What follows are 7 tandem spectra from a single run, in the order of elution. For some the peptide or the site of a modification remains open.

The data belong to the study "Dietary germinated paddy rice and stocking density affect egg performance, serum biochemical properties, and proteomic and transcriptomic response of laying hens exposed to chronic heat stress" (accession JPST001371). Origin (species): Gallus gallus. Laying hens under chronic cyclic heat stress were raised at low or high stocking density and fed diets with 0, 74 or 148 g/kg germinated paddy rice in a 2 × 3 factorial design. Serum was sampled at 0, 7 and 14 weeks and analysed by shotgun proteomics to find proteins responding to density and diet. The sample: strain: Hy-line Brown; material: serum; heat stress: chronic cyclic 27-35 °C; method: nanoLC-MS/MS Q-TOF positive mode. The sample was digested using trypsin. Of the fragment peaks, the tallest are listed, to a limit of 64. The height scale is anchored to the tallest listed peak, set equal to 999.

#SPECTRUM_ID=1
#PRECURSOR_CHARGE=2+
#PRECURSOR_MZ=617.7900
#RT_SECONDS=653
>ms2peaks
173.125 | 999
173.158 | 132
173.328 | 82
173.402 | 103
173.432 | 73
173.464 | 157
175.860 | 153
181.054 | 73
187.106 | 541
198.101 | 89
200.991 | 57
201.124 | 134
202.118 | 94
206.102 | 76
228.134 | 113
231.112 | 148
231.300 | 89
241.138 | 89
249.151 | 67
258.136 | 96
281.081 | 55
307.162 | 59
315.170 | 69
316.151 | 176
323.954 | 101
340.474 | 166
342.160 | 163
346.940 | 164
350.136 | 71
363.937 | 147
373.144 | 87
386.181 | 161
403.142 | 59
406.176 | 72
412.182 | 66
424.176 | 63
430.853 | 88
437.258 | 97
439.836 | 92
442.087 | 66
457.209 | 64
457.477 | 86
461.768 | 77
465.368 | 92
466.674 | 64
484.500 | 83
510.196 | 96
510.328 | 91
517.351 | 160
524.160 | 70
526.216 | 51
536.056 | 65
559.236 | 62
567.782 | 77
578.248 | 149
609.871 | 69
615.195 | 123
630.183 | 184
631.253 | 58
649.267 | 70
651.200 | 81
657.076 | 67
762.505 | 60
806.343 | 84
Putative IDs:
1) TVDLNNC[+71.0371]QEK [0.90]
Marked peaks: a2 (173.125), b2 (201.124), y2-H2O (258.136), b3 (316.151), int. NNC[+71.0371] (403.142), int. DLNN (457.209), y4 (578.248), y6 (806.343)

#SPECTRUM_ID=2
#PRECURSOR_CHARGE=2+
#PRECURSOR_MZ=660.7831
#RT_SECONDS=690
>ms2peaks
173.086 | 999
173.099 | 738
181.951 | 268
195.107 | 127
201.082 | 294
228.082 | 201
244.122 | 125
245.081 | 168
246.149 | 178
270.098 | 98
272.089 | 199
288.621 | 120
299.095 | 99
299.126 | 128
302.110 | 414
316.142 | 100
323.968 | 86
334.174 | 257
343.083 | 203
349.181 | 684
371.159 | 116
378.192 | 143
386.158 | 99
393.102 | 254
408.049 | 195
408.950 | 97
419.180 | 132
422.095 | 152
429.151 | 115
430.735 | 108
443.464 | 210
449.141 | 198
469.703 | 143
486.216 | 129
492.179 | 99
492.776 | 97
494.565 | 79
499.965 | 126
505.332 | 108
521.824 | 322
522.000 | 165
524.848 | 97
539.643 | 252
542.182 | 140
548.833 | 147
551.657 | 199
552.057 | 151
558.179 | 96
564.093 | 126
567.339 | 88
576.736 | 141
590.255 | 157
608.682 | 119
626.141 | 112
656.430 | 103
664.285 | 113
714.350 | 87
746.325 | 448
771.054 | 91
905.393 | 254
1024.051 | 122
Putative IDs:
1) AEDTGTYYC[+71.0371]AR [0.90]
Marked peaks: a2 (173.086), b2 (201.082), y2 (246.149), y5 (746.325)

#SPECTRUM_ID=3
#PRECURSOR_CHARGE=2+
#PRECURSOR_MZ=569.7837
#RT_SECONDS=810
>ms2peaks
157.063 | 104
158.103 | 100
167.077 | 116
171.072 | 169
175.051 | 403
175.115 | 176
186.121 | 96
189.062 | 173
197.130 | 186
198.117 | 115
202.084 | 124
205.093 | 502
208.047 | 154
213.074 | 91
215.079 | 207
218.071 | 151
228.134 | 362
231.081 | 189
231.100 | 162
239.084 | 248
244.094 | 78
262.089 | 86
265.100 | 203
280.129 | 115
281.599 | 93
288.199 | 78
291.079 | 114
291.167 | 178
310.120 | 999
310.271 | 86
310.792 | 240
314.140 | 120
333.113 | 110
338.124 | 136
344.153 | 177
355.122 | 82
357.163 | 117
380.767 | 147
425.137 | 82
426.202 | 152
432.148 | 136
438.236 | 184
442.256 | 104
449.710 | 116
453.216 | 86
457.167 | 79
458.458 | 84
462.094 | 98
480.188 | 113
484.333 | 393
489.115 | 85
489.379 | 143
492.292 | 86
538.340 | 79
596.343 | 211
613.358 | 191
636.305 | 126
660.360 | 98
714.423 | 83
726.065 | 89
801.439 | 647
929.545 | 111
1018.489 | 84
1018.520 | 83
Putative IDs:
1) C[+71.0371]YSTEPVLR [0.90]
Marked peaks: y1 (175.115), y2 (288.199), a2 (310.120), b2 (338.124), b3 (425.137), y4 (484.333), y5-NH3 (596.343), y5 (613.358), y6 (714.423), y7 (801.439)

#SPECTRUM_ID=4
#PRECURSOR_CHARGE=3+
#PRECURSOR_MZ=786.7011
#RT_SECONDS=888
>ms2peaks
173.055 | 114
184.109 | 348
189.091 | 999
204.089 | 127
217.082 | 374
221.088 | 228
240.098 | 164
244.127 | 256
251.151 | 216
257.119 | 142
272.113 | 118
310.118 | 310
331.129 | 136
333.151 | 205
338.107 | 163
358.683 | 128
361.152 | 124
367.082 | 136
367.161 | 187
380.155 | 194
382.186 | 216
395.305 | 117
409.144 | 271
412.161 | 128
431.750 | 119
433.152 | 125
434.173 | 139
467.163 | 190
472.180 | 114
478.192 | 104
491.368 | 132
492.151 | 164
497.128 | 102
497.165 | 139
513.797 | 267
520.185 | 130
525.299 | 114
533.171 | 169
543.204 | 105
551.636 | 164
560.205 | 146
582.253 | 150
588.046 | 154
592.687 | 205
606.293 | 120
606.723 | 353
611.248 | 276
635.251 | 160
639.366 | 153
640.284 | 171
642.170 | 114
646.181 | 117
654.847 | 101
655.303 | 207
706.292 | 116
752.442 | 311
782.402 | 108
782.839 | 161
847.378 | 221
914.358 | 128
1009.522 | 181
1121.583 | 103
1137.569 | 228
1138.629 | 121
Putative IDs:
1) TDNPAEC[+71.0371]YANAQEQLNQHIK [0.90]
Marked peaks: a2 (189.091), b2 (217.082), b3 (331.129), int. EC[+71.0371]Y (467.163), int. PAEC[+71.0371] (472.180), y4 (525.299), b6-NH3 (611.248), int. PAEC[+71.0371]Y (635.251), y5 (639.366), int. PAEC[+71.0371]YA (706.292), y6 (752.442), y8 (1009.522), y9 (1137.569)

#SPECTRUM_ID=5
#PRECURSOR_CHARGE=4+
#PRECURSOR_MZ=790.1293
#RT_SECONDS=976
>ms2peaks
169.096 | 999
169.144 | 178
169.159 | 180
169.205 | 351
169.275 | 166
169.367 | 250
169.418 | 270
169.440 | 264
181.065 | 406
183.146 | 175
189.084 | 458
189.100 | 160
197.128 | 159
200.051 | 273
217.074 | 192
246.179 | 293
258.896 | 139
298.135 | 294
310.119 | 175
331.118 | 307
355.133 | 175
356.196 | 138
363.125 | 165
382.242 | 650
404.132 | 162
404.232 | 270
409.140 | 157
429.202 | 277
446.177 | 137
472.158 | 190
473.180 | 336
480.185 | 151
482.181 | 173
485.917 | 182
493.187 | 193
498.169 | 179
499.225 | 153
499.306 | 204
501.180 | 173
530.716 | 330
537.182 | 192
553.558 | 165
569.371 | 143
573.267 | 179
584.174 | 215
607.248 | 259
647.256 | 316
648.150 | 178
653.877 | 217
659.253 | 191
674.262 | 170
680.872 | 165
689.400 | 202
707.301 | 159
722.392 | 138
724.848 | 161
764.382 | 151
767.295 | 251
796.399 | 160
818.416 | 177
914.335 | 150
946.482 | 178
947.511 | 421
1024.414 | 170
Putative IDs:
1) TDNPAEC[+71.0371]YANAQEQLNQHIKETQDVVK [0.60]
2) none of these [0.40]
Marked peaks: a2 (189.084), b2 (217.074), y2 (246.179), b3 (331.118), b5-NH3 (482.181), b5 (499.225), y11-H2O++ (653.877), y6 (689.400), y7 (818.416), y8 (946.482)

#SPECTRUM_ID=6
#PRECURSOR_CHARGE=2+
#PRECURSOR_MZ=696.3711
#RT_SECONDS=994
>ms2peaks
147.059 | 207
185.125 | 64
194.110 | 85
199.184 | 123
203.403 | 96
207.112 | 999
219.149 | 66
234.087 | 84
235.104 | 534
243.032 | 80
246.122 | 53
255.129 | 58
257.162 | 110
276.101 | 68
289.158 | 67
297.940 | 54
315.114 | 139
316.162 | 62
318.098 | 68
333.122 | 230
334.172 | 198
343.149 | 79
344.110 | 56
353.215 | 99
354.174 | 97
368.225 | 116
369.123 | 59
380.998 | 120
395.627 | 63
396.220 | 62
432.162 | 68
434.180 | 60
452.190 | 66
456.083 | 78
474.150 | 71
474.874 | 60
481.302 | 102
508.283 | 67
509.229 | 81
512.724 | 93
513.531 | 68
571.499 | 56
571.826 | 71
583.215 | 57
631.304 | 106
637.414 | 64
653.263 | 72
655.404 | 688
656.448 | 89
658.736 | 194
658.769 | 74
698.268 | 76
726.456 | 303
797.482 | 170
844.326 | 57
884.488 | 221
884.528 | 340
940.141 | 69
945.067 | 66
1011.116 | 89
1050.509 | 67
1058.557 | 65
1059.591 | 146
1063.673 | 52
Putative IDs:
1) SFVC[+71.0371]SAAPGGALLK [0.90]
Marked peaks: int. AL (185.125), a2 (207.112), b2 (235.104), int. C[+71.0371]SA-H2O (315.114), b3-H2O (316.162), int. C[+71.0371]SA (333.122), b3 (334.172), int. PGGAL (396.220), y7 (655.404), y8 (726.456), y9 (797.482), y10 (884.528), y11 (1058.557)

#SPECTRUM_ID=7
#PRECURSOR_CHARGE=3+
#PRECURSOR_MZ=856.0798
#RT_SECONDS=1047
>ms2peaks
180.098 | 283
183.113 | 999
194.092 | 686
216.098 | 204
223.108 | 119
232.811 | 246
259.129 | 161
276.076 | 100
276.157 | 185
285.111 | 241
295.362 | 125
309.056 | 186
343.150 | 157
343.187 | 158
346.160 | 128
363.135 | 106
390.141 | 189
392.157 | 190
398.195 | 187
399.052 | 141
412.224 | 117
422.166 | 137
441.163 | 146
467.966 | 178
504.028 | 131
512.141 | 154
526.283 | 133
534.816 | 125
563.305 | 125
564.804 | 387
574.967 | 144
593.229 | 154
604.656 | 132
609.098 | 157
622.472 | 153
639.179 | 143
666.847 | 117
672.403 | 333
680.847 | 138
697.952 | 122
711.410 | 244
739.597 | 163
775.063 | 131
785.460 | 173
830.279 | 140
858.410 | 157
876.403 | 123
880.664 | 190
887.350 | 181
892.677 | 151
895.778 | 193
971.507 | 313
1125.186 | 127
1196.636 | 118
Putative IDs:
1) SQC[+71.0371]IM[+15.9949]EAEFDEKPADLPSLVEK [0.90]
Marked peaks: b2 (216.098), y2-NH3 (259.129), y2 (276.157), b3 (390.141), y10-NH3++ (526.283), y10++ (534.816), y6 (672.403), y7 (785.460), y9 (971.507)